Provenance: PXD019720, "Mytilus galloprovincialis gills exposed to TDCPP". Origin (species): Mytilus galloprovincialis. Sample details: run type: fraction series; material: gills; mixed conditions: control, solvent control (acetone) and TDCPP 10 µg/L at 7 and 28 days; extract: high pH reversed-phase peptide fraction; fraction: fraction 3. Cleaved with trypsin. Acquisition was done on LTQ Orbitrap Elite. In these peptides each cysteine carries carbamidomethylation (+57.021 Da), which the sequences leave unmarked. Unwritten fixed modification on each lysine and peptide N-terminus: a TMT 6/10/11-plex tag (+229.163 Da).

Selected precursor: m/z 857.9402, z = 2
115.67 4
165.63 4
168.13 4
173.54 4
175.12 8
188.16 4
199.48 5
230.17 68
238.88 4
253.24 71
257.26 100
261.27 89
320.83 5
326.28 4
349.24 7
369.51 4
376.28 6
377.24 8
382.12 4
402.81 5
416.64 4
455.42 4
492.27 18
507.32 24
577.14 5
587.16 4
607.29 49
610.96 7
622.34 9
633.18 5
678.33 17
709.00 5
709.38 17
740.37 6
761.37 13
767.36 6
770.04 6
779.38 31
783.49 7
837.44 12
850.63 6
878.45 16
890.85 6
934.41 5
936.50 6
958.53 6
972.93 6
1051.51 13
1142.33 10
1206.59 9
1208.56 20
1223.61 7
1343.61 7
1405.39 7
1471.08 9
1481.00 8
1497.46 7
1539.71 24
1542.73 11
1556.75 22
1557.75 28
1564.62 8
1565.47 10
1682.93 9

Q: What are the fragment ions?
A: y1 = 376.28; y2 = 507.32; y3 = 622.34; y4 = 709.38; y5 = 837.44; y6 = 936.50; y9 = 1223.61; b1 = 377.24; b2 = 492.27; b3 = 607.29; b4 = 678.33; b5 = 779.38; b6 = 878.45; b9 = 1208.56; y9-17 = 1206.59; b5-18 = 761.37; a1 = 349.24; whole tag = 230.17

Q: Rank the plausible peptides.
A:
1) FDDATVQSDMK (high, 99%)

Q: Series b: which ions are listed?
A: b1, b2, b3, b4, b5, b6 and b9.